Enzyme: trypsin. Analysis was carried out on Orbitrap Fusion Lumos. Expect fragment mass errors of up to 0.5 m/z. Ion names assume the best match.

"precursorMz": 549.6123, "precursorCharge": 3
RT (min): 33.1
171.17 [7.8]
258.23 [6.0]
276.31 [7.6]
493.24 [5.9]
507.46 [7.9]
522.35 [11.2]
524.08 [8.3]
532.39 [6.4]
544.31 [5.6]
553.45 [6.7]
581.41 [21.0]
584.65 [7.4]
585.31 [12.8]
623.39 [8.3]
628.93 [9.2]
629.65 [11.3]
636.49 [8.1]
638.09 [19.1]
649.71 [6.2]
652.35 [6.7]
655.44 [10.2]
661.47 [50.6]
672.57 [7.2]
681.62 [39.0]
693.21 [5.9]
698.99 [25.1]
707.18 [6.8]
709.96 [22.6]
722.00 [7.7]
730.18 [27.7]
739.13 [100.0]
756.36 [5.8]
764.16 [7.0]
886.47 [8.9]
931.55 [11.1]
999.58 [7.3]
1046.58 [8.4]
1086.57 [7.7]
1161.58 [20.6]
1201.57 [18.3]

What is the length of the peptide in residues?
15 amino acid residues.

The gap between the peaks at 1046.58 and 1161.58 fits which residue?
For a gap of 115.00, the match is aspartate (D), with residue mass 115.03.

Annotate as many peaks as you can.
b2 171.17, y2 276.31, y13 3+ 493.24, y9 2+ 524.08, y10 2+ 581.41, b12 2+ or y11-H2O 2+ 628.93, y11 2+ 638.09, y12-H2O 2+ 672.57, y12 2+ 681.62, y13 2+ 739.13, y8 931.55, y9 1046.58, y10 1161.58

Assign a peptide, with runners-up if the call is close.
GLDSIDDSLARLDEK
Confidence: 0.99

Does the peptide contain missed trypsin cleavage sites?
The chain stayed uncut after R11, which makes 1.

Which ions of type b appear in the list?
b2.

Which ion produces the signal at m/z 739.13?
The ion y13 2+ gives the peak at m/z 739.13; it corresponds to the last 13 residues (DSIDDSLARLDEK), charge 2+.